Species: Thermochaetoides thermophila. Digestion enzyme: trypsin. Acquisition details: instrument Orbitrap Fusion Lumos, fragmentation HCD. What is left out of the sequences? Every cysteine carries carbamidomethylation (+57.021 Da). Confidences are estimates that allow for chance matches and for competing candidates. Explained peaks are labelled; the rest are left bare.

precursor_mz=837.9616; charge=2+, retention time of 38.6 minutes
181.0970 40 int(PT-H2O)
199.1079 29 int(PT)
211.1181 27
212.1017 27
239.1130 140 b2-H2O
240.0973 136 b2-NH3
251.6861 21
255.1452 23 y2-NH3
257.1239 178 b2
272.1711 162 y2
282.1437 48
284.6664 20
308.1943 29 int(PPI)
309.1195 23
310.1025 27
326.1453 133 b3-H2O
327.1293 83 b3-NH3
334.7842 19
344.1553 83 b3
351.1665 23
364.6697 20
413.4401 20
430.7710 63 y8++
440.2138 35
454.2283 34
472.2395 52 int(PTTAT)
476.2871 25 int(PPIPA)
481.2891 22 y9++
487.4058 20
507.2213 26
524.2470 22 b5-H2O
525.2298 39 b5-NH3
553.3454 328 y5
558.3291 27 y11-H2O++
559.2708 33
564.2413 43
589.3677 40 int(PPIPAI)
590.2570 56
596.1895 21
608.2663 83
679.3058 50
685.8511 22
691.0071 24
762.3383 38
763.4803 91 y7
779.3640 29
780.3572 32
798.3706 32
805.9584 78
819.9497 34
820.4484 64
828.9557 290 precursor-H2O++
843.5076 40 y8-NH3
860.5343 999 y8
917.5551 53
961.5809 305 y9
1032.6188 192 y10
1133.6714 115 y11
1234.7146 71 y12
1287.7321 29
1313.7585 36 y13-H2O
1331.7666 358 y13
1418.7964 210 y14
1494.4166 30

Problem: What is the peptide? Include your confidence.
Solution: QQSPTTATPPIPAIPR
Probability correct: 0.99
Could also be: none

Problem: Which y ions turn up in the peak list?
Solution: y2, y5, y7, y8, y9, y10, y11, y12, y13 and y14.